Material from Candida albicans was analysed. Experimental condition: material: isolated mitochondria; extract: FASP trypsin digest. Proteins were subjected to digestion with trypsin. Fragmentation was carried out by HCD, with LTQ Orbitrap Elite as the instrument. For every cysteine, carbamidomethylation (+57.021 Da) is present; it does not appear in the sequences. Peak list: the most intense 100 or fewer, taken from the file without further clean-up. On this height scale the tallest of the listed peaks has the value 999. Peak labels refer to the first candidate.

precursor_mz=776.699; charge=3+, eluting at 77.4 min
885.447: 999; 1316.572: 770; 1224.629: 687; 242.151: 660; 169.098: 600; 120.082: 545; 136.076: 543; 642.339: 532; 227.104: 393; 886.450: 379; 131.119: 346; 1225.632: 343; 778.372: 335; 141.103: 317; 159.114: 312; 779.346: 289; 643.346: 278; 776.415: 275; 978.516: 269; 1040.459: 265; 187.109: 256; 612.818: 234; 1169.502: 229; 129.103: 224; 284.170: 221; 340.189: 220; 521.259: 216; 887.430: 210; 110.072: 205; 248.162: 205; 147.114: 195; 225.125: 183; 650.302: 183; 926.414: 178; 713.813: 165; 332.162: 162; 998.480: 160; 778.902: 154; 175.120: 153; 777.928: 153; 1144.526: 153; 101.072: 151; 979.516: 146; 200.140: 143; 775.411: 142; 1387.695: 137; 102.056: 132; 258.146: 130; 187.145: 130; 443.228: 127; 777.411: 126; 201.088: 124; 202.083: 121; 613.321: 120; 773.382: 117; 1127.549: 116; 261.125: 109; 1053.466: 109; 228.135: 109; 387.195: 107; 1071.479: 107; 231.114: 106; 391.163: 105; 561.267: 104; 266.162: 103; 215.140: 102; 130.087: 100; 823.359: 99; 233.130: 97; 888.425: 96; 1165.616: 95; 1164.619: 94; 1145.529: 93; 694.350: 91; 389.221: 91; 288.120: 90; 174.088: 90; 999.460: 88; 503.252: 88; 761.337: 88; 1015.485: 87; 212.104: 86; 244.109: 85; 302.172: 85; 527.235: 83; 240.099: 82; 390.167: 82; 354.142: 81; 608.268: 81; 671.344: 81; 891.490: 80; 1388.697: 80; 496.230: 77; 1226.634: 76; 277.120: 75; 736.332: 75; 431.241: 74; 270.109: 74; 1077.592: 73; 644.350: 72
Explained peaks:
imm(F): 120.082
imm(Y): 136.076
y5: 642.339
y5 M+1: 643.346
y1-H2O: 129.103
y2: 284.170
y7: 887.430
imm(H): 110.072
y1: 147.114
y9: 1144.526
imm(Q): 101.072
imm(E): 102.056
b2: 202.083
y6: 773.382
b9-H2O: 1053.466
y6^2: 387.195
b9: 1071.479
y2-H2O: 266.162
y1-NH3: 130.087
b7: 823.359
y9 M+1: 1145.529
a2: 174.088
y8: 1015.485
b9-H2O^2: 527.235
b5: 608.268
internal-PNFH: 496.230
b6: 736.332
y3: 431.241
y5 M+2: 644.350
Peptide call: NSDKYQSFTIEQNMPNFHK
Probability: 0.99
Also possible: nothing close
Elemental formula: C102H150N28O33S
Calculated monoisotopic mass: 2327.0641 Da
Cleavages seen: 13 of 18
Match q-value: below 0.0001
Protein: Large ribosomal subunit protein mL50 (CAALFM_C112280CA, Q5A3N5)
Taxon: Candida albicans
Order not shown by the fragments: N1-S2, D3-Y5, F8-T9, P15-N16